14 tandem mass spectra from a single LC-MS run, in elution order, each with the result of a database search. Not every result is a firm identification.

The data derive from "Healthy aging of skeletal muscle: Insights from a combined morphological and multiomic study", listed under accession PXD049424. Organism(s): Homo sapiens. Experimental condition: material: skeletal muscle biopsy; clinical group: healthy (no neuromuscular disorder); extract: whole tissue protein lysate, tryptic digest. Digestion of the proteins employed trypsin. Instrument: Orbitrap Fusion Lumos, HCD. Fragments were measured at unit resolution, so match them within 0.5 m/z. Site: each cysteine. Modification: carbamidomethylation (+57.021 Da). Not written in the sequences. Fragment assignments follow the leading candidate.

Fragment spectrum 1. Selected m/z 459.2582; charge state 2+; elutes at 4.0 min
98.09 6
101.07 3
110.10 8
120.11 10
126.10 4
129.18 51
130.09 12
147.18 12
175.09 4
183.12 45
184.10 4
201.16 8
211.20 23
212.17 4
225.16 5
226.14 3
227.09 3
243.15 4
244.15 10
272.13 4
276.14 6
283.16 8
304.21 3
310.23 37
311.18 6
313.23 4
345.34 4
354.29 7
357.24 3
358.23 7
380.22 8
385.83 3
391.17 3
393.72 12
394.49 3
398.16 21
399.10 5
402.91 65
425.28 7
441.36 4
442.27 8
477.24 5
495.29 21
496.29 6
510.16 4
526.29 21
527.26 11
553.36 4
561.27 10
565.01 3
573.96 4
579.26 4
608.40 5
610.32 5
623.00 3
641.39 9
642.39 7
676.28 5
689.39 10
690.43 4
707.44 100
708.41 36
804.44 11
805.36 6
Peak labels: 129.18: y1-H2O | 147.18: y1 | 183.12: a2 | 211.20: b2 | 310.23: y2 | 393.72: y7-H2O++ | 402.91: y7++ | 425.28: y3 | 553.36: y4 | 608.40: b6 | 610.32: y5 | 689.39: y6-H2O | 707.44: y6 | 708.41: y6 M+1 | 804.44: y7 | 805.36: y7 M+1
Suggested sequence: LPPGKDYK
Conf.: 0.99
Protein: Titin (TTN, Q8WZ42)

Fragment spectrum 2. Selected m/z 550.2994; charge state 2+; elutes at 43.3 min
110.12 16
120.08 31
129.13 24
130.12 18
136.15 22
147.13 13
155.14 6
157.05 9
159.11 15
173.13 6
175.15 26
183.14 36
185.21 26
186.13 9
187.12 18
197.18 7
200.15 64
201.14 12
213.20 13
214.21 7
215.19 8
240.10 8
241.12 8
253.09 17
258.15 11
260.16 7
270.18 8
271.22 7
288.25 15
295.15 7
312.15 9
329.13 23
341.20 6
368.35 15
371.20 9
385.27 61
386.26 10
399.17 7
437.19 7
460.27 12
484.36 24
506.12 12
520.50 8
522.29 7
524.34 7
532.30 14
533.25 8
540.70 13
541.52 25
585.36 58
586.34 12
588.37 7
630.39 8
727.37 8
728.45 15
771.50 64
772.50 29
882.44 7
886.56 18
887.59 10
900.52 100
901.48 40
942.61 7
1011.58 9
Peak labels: 157.05: y1-H2O | 159.11: W immonium | 175.15: y1 | 183.14: b2-NH3 | 200.15: b2 | 270.18: y2-H2O | 288.25: y2 | 312.15: b3-NH3 | 329.13: b3 | 368.35: y3-NH3 | 385.27: y3 | 386.26: y3 M+1 | 484.36: y4 | 541.52: parent-H2O++ | 585.36: y5 | 586.34: y5 M+1 | 588.37: a5 | 771.50: y6 | 772.50: y6 M+1 | 882.44: y7-H2O | 900.52: y7 | 901.48: y7 M+1 | 1011.58: y8-NH3
Suggested sequence: AQEWTVPIR
Conf.: 0.99
Protein: Obscurin (OBSCN, Q5VST9)

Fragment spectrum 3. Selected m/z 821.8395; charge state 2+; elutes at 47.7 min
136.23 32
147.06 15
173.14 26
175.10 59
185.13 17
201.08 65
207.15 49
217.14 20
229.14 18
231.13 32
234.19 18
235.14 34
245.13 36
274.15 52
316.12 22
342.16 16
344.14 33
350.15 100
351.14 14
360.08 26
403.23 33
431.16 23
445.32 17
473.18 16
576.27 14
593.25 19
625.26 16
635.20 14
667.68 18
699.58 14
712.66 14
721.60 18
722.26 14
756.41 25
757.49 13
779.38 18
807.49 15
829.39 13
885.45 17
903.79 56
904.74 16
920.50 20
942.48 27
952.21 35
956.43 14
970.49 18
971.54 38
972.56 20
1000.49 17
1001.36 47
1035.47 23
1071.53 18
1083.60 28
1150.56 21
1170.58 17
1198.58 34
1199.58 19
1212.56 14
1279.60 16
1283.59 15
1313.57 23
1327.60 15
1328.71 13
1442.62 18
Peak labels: -
Suggested sequence: unidentified

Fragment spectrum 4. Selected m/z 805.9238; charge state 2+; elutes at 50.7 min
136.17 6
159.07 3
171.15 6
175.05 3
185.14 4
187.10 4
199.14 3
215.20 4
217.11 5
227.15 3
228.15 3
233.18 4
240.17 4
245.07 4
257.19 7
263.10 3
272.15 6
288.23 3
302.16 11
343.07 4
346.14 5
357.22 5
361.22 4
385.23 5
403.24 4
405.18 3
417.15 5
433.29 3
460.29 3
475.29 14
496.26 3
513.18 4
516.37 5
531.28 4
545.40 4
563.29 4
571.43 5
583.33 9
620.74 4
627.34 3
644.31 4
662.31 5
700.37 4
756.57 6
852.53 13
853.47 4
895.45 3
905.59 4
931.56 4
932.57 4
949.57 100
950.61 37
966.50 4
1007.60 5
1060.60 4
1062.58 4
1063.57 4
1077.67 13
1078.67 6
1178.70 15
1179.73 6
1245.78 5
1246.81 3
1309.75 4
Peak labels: 171.15: b2 | 175.05: y1 | 272.15: y2 | 302.16: b3 | 385.23: y3 | 405.18: a4 | 433.29: b4 | 475.29: y9++ | 516.37: b5-H2O | 583.33: y5 | 644.31: b6-H2O | 662.31: b6 | 852.53: y8 | 853.47: y8 M+1 | 931.56: y9-H2O | 932.57: y9-NH3 | 949.57: y9 | 950.61: y9 M+1 | 1060.60: y10-NH3 | 1077.67: y10 | 1078.67: y10 M+1 | 1178.70: y11 | 1179.73: y11 M+1 | 1309.75: y12
Suggested sequence: VAMMTQPPATPTLPR
Conf.: 0.99
Protein: Ryanodine receptor 1 (RYR1, P21817)

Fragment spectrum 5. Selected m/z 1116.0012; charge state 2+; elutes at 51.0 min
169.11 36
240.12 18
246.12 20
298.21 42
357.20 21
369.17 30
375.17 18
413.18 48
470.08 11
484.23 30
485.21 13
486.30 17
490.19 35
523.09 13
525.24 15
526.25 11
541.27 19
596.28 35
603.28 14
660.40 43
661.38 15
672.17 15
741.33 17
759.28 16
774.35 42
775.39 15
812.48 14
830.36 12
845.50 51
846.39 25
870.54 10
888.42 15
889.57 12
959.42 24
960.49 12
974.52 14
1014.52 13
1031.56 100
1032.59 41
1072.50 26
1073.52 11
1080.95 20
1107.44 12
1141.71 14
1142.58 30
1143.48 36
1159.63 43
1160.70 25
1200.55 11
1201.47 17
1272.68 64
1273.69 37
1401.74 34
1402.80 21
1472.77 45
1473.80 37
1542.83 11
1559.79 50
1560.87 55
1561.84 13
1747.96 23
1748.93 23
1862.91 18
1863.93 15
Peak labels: 169.11: b2 | 240.12: b3 | 246.12: y2 | 357.20: y3-H2O | 369.17: b4 | 375.17: y3 | 484.23: b5 | 485.21: b5 M+1 | 490.19: y4 | 541.27: b6 | 603.28: y5 | 660.40: y6 | 661.38: y6 M+1 | 672.17: b7 | 741.33: b8-H2O | 759.28: b8 | 774.35: y7 | 775.39: y7 M+1 | 812.48: b9-H2O | 830.36: b9 | 845.50: y8 | 846.39: y8 M+1 | 959.42: b10 | 960.49: b10 M+1 | 974.52: y9 | 1014.52: y10-NH3 | 1031.56: y10 | 1032.59: y10 M+1 | 1072.50: b11 | 1073.52: b11 M+1 | 1142.58: y11-NH3 | 1159.63: y11 | 1160.70: y11 M+1 | 1200.55: b12 | 1272.68: y12 | 1273.69: y12 M+1 | 1401.74: y13 | 1402.80: y13 M+1 | 1472.77: y14 | 1473.80: y14 M+1 | 1542.83: y15-NH3 | 1559.79: y15 | 1560.87: y15 M+1 | 1747.96: y17 | 1748.93: y17 M+1 | 1862.91: y18 | 1863.93: y18 M+1
Suggested sequence: APAEDGMSAELQGEANGLDEVK
Conf.: 0.90
Protein: Smoothelin-like protein 1 (SMTNL1, A8MU46)

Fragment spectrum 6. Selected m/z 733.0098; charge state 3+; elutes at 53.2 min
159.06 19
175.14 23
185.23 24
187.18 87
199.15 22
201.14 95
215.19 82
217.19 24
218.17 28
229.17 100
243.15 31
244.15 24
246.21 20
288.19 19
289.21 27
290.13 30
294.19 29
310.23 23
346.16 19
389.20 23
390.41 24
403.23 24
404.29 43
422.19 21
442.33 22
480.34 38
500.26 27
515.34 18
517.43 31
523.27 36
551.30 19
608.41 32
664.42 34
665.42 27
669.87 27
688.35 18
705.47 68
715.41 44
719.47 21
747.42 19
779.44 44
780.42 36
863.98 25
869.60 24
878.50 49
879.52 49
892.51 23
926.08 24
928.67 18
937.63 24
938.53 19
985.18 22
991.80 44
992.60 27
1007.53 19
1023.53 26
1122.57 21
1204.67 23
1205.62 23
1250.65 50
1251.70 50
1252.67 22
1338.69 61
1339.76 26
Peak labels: 159.06: W immonium | 201.14: a2 | 229.17: b2 | 294.19: y2 | 480.34: y3 | 523.27: y13+++ | 608.41: y4 | 669.87: y11++ | 719.47: y12++ | 863.98: y14++ | 892.51: y7 | 928.67: y15++ | 985.18: y16++ | 1007.53: y8 | 1122.57: y9 | 1338.69: y11 | 1339.76: y11 M+1
Suggested sequence: VELECEVSEDDANVKWFK
Conf.: 0.99
Protein: Myosin-binding protein C, slow-type (MYBPC1, Q00872)

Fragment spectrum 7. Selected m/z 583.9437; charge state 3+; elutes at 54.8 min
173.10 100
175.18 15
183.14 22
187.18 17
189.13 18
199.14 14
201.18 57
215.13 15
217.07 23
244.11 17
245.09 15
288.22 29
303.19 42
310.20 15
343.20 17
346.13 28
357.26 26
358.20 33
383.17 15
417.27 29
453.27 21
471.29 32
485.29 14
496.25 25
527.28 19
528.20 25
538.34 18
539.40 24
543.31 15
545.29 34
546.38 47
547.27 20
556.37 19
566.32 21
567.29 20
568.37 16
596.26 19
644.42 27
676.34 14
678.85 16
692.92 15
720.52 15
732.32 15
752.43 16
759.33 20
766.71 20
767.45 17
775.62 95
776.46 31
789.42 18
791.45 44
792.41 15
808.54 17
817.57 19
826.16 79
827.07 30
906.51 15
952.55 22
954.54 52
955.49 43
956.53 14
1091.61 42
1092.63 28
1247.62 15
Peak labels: 173.10: a2 | 183.14: b2-H2O | 201.18: b2 | 244.11: y2 or y4++ | 358.20: y3 | 417.27: b4 | 527.28: b6-H2O | 545.29: b6 | 775.62: y14++ | 906.51: b9
Suggested sequence: LSESGAIM[Oxidation]TDLEENPK
Conf.: 0.90
Protein: Phosducin-like protein 3 (PDCL3, Q9H2J4)

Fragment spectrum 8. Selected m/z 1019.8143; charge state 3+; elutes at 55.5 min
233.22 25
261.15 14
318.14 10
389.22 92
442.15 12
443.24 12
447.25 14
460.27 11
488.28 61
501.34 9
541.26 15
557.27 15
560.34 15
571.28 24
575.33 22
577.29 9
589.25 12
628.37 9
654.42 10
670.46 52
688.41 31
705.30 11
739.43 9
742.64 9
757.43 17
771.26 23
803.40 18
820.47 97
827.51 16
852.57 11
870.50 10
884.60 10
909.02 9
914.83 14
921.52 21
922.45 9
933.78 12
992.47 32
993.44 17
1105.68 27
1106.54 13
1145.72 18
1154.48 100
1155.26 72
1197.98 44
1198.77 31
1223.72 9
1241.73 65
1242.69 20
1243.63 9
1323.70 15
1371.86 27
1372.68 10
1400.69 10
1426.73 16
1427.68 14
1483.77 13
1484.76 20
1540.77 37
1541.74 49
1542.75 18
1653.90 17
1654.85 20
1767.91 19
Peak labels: 447.25: y4 | 577.29: b6 | 688.41: y6-NH3 | 705.30: y6 | 742.64: y14++ | 771.26: y15++ | 820.47: a9 | 827.51: y16++ | 914.83: y26+++ | 921.52: y8 | 922.45: y8 M+1 | 933.78: y18++ or y27+++ | 992.47: y9 | 993.44: y9 M+1 | 1105.68: y10 or y21++ | 1154.48: y22++ | 1197.98: y23++ | 1242.69: y11 | 1243.63: y11 M+1 | 1426.73: y13 | 1427.68: y13 M+1 | 1483.77: y14 | 1484.76: y29-H2O++ | 1540.77: y15 | 1653.90: y16 | 1654.85: y16 M+1
Suggested sequence: AGMGPYSSPSEQVLLGGPSHLASEEESQGR
Conf.: 0.99
Protein: Obscurin (OBSCN, Q5VST9)

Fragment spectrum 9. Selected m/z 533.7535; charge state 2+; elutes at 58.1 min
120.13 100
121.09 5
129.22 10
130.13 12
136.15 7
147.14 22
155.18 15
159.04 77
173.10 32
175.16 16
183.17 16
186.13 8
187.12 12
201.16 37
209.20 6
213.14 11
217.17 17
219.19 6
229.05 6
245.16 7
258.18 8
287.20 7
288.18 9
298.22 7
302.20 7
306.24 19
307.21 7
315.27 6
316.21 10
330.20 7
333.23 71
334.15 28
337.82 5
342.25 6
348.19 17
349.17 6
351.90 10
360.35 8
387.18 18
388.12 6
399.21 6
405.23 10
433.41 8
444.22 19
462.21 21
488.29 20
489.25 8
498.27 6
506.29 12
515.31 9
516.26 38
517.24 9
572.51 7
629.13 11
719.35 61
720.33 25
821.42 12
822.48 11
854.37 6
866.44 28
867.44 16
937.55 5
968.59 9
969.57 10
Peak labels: 120.13: F immonium | 129.22: y1-H2O | 130.13: y1-NH3 | 147.14: y1 | 159.04: W immonium | 173.10: a2 | 183.17: b2-H2O | 201.16: b2 | 258.18: y4-H2O++ | 315.27: y2-H2O | 316.21: y2-NH3 | 330.20: b3-H2O | 333.23: y2 | 348.19: b3 | 360.35: y5++ | 444.22: y3-H2O | 462.21: y3 | 506.29: a4 | 515.31: y4-H2O | 516.26: b4-H2O or y4-NH3 | 719.35: y5 | 720.33: y5 M+1 | 866.44: y6 | 867.44: y6 M+1 | 937.55: y7
Suggested sequence: EAFWAEWK
Conf.: 0.90
Protein: Telethonin (TCAP, O15273)

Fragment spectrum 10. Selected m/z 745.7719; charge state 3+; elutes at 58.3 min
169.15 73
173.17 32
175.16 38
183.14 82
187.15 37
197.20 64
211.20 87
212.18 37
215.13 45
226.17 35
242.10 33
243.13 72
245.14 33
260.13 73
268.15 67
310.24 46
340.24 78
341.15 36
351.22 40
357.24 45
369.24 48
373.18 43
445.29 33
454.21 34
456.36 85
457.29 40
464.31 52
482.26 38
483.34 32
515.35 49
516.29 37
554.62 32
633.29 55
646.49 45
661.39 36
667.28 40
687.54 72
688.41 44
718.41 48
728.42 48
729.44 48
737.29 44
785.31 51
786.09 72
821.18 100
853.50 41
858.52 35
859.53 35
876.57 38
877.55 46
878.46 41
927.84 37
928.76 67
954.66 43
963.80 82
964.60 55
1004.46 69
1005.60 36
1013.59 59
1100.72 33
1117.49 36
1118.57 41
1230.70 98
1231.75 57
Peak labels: 183.14: a2 | 211.20: b2 | 260.13: y2 | 310.24: b3 | 456.36: y4 | 482.26: b5 | 785.31: y14++ | 821.18: y15++ | 876.57: y8 | 877.55: b9 or y16++ | 963.80: y18++ | 1004.46: y9 | 1230.70: y11
Suggested sequence: LPVATIAPNKPEQGSYLPVLK
Conf.: 0.90
Protein: Uncharacterized protein C4orf54 (C4orf54, D6RIA3)

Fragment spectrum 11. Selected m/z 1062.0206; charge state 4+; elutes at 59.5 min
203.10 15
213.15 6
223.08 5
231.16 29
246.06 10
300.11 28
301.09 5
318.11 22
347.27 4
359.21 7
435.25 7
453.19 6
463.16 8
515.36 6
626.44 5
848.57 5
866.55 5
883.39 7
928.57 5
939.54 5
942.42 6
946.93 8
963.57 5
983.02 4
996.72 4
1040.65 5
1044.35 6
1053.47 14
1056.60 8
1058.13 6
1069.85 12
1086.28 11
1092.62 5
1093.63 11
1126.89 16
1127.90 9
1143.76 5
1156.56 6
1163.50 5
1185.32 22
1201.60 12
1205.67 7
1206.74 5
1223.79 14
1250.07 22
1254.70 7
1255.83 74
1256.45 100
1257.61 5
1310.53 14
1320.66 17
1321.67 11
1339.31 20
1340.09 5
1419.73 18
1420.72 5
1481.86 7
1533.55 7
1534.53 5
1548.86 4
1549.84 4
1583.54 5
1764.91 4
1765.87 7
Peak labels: 203.10: a2 | 213.15: b2-H2O | 231.16: b2 | 300.11: b3-H2O | 318.11: b3 | 347.27: y3 | 463.16: b4-H2O | 626.44: y6 | 883.39: y9 | 939.54: b17++ | 946.93: y26+++ | 1053.47: a10 | 1069.85: y20++ | 1093.63: y30+++ | 1250.07: y35-H2O+++ or y35-NH3+++ | 1254.70: y12 | 1255.83: y35+++ | 1339.31: y37+++ | 1481.86: y14 | 1533.55: y28++
Suggested sequence: TESYPDSSTLVIDIAERDDSGVYHINLKNEAGEAHASIK
Conf.: 0.90
Protein: Myosin-binding protein C, slow-type (MYBPC1, Q00872)

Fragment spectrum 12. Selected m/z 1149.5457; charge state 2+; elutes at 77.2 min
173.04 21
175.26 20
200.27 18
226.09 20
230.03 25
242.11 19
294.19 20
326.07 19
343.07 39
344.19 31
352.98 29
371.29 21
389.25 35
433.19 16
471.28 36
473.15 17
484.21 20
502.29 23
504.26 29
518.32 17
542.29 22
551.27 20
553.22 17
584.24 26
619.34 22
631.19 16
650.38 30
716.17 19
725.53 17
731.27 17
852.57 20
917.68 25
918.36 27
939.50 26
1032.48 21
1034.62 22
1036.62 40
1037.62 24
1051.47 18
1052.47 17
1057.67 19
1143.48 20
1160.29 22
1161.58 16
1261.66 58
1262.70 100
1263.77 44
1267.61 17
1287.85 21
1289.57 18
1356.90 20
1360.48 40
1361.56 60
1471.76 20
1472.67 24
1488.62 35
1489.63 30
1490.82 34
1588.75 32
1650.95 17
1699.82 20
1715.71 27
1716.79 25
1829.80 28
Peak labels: 294.19: y2 | 371.29: b4-H2O | 389.25: b4 | 518.32: b5-H2O | 551.27: y4 | 631.19: b6-H2O or y11++ | 852.57: y7 | 939.50: y8 | 1036.62: y9 | 1261.66: y11 | 1262.70: b11 | 1263.77: b11 M+1 | 1360.48: y12 | 1471.76: y13-H2O | 1472.67: y13-NH3
Suggested sequence: ESATFLCEVPQPSTEAAWFK
Conf.: 0.85
Alternative assignments: other - 0.15
Protein: Obscurin (OBSCN, Q5VST9)

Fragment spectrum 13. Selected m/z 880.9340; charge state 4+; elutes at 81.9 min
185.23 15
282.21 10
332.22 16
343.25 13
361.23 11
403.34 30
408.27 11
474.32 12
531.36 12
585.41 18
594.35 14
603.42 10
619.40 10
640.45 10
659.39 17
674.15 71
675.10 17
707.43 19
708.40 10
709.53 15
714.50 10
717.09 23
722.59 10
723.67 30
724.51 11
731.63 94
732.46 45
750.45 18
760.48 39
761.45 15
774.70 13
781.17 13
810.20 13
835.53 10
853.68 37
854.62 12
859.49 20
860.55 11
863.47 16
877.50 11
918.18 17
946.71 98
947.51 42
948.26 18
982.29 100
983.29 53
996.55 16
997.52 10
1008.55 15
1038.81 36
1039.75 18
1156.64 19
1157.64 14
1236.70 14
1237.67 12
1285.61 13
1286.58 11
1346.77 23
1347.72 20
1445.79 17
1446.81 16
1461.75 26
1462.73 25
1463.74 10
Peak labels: 185.23: b2 | 332.22: b3 | 403.34: y3 | 531.36: y4 | 585.41: y5-NH3 | 594.35: b5 | 659.39: y6 | 674.15: b12++ | 707.43: b6 | 708.40: b6 M+1 | 717.09: y12++ | 723.67: b13++ | 760.48: y7 | 761.45: y7 M+1 | 774.70: y13++ | 810.20: y14++ | 835.53: b7 | 853.68: y15++ | 859.49: y8 | 860.55: y8 M+1 | 918.18: y16++ | 946.71: y17++ | 982.29: y18++ | 996.55: y9 | 997.52: y9 M+1 | 1038.81: y19++ | 1156.64: y10 | 1157.64: y10 M+1 | 1236.70: y23-H2O++ | 1285.61: y11 | 1286.58: y11 M+1 | 1346.77: b12 | 1347.72: b12 M+1 | 1445.79: b13 | 1446.81: b13 M+1
Suggested sequence: SPFFDIKPVSIDVIAGESADFECHVTGAQPMR
Conf.: 0.90
Protein: Titin (TTN, Q8WZ42)

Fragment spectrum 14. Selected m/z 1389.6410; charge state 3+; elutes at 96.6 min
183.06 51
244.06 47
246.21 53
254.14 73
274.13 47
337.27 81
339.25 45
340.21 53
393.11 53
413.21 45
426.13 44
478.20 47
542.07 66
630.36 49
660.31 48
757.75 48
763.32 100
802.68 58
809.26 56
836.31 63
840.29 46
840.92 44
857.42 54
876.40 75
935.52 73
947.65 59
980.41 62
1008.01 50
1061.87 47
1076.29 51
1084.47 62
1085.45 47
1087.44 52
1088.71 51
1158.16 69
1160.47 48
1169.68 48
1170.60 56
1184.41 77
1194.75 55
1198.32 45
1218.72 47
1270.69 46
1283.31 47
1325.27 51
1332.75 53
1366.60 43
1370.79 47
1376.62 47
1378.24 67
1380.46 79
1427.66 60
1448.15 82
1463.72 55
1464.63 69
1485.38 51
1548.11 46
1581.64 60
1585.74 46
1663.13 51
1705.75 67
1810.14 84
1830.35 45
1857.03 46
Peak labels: -
Suggested sequence: unassigned